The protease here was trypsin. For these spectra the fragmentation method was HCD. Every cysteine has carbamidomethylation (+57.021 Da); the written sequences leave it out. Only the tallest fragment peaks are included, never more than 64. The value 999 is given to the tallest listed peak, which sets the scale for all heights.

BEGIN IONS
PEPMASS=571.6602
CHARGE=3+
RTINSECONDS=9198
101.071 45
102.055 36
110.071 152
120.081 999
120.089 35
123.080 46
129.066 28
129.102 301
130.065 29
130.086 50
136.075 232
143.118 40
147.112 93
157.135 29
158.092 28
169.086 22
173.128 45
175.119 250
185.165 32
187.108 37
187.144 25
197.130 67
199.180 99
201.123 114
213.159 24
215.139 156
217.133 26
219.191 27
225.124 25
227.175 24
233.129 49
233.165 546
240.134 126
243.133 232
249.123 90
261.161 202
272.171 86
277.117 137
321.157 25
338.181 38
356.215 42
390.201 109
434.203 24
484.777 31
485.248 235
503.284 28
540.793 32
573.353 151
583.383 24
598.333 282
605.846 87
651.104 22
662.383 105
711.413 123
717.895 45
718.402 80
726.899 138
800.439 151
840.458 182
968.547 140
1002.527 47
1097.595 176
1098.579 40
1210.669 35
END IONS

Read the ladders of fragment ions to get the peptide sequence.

A neutral mass of 1711.959 Da follows from the precursor at m/z 571.6602 with charge 3+.

y ladder as read from the C-terminus, with water plus a proton (19.018) as the base:
y1 175.119: +156.101 = R
y2 338.181: +163.062 = Y
y3 485.248: +147.067 = F
y4 598.333: +113.085 = L/I
y5 711.413: +113.080 = L/I
y6 840.458: +129.045 = E
y7 968.547: +128.089 = K
y8 1097.595: +129.048 = E
y9 1210.669: +113.074 = L/I
The last y ion falls 502.30 short of MH+, which corresponds to an unread stretch

From the N-terminus, the b series, with one proton (1.007) as its origin:
b2 261.161: +260.154 = a gap that may be F + L/I (this step gives no order)
b3 390.201: +129.040 = E
b4 503.284: +113.083 = L/I

These steps get as far as <gap 260.154>ELLEKELLFYR, leaving the gaps open. Leu and Ile weigh the same, so both are written L.

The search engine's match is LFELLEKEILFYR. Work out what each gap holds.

260.154: LF, 260.152 by calculation
Total: 1711.955 Da calculated, 1711.959 Da from the precursor.

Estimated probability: 0.99
Peak annotations: y1 (175.119), y2 (338.181), y3 (485.248), y4 (598.333), y5 (711.413), y5^2 (356.215), y6 (840.458), y7 (968.547), y7^2 (484.777), y8 (1097.595), y9 (1210.669), y9^2 (605.846), y10^2 (662.383), y11^2 (726.899), y12^2 (800.439), b2 (261.161), b3 (390.201), b4 (503.284), y1-NH3 (158.092), y2-NH3 (321.157), y8-NH3^2 (540.793), y11-H2O^2 (717.895), y11-NH3^2 (718.402), a2 (233.165), int(LL-CO) (199.180), int(EL-CO) (215.139), int(EL-H2O) (225.124), int(LL) (227.175), int(EL) (243.133), int(FE-CO) (249.123), int(FE) (277.117), imm. E (102.055), imm. F (120.081), imm. Y (136.075)